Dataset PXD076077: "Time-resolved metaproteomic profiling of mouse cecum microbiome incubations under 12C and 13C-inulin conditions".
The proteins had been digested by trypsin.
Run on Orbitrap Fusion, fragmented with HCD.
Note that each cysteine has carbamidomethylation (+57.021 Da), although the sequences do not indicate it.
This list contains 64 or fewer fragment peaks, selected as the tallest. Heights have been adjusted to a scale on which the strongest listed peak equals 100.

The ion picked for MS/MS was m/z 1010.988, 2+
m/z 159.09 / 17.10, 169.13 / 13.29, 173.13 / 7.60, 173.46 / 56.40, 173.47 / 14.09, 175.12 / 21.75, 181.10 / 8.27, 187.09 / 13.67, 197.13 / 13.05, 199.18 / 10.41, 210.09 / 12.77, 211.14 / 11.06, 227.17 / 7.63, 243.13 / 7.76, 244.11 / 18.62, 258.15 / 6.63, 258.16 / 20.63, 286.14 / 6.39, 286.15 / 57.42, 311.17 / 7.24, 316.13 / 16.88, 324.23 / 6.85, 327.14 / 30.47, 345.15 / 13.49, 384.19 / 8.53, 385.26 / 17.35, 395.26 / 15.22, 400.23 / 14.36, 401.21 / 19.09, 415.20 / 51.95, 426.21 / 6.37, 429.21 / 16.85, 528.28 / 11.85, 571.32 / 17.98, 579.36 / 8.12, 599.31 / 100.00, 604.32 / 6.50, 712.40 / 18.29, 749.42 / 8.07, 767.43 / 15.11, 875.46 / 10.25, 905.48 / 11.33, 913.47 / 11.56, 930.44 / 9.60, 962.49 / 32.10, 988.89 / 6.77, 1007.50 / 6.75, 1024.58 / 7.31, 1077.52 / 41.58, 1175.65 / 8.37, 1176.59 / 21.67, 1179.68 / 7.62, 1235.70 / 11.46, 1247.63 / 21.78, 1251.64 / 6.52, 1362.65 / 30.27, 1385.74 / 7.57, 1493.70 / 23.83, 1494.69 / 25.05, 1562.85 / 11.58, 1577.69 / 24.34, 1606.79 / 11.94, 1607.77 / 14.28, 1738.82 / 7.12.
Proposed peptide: IWN[Deamidated]LMDAVDSYIPTPER
Est. probability: 0.95
Other candidates: none
Mods: deamidation on N3 | Elemental formula: C91H137N21O29S | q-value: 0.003 | Precursor neutral mass: 2019.961 Da | Order taken from the database: I1-N3, P13-T14, P15-E16
Annotation: 159.09 is Imm-W, 175.12 is y1, 211.14 is int IP, 286.14 is int DAV, 384.19 is y3-17, 401.21 is y3, 415.20 is b3, 528.28 is b4, 599.31 is y5, 712.40 is y6, 875.46 is y7, 962.49 is y8, 1077.52 is y9, 1176.59 is y10, 1247.63 is y11, 1362.65 is y12, 1493.70 is y13, 1494.69 is y13 isotope, 1606.79 is y14